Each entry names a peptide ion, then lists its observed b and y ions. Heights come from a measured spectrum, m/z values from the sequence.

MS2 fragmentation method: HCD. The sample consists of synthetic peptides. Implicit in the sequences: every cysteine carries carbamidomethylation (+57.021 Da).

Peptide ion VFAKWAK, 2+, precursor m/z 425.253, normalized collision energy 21
[147.113, 8%] = y1
[218.150, 2%] = y2
[247.144, 34%] = b2
[302.184, 3%] = y5^2
[318.181, 4%] = b3
[375.719, 51%] = y6^2
[404.229, 8%] = y3
[446.276, 2%] = b4
[532.324, 9%] = y4
[603.361, 100%] = y5
[632.355, 1%] = b5
[703.393, 7%] = b6
[750.430, 33%] = y6

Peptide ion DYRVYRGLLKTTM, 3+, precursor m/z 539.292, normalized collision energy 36
[150.058, 100%] = y1
[251.106, 97%] = y2
[279.098, 6%] = b2
[352.154, 3%] = y3
[427.219, 9%] = b6^2
[435.199, 3%] = b3
[455.730, 3%] = b7^2
[460.273, 6%] = y8^2
[512.272, 11%] = b8^2
[534.267, 6%] = b4
[568.814, 26%] = b9^2
[591.339, 6%] = y10^2
[593.333, 3%] = y5
[632.862, 83%] = b10^2
[669.390, 20%] = y11^2
[683.385, 20%] = b11^2
[733.909, 11%] = b12^2

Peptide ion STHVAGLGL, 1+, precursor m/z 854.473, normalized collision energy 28
[326.146, 100%] = b3
[359.229, 1%] = y4
[425.214, 99%] = b4
[430.266, 2%] = y5
[496.251, 66%] = b5
[529.334, 6%] = y6
[553.273, 59%] = b6
[666.357, 95%] = b7
[723.378, 29%] = b8
[767.441, 2%] = y8

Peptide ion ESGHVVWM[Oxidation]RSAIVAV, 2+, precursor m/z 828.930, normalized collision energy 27
[118.086, 2%] = y1
[189.123, 7%] = y2
[288.192, 6%] = y3
[411.162, 19%] = b4
[510.231, 30%] = b5
[549.761, 2%] = b9^2
[593.277, 5%] = b10^2
[609.299, 19%] = b6
[628.796, 48%] = b11^2
[685.338, 100%] = b12^2
[692.382, 5%] = y12^2
[715.446, 5%] = y7
[734.872, 87%] = b13^2
[764.409, 4%] = y14^2
[770.390, 69%] = b14^2
[795.378, 6%] = b7
[862.482, 10%] = y8
[1048.561, 22%] = y9
[1147.629, 31%] = y10
[1246.698, 13%] = y11
[1256.584, 6%] = b11
[1369.668, 7%] = b12

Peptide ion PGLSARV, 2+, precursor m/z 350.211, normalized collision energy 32
[155.081, 22%] = b2
[268.166, 2%] = b3
[274.187, 2%] = y2
[345.224, 3%] = y3
[432.257, 22%] = y4
[545.341, 20%] = y5
[602.362, 100%] = y6

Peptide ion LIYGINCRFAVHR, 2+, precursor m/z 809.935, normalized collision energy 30
[175.119, 100%] = y1
[227.175, 14%] = b2
[312.178, 14%] = y2
[447.260, 12%] = b4
[473.245, 6%] = y7^2
[482.283, 9%] = y4
[629.352, 9%] = y5
[696.851, 15%] = y11^2
[722.880, 6%] = b12^2
[990.519, 7%] = b8
[1307.693, 20%] = b11
[1444.752, 51%] = b12

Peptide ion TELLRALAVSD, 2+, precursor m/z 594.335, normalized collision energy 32
[134.045, 19%] = y1
[221.077, 100%] = y2
[231.098, 25%] = b2
[320.145, 6%] = y3
[342.706, 3%] = b6^2
[344.182, 6%] = b3
[391.182, 2%] = y4
[399.248, 4%] = b7^2
[434.766, 6%] = b8^2
[527.816, 1%] = b10^2
[613.367, 6%] = b5
[684.404, 8%] = b6
[731.405, 6%] = y7
[797.488, 19%] = b7
[844.489, 8%] = y8
[868.525, 75%] = b8
[957.573, 17%] = y9
[967.594, 58%] = b9
[1054.625, 3%] = b10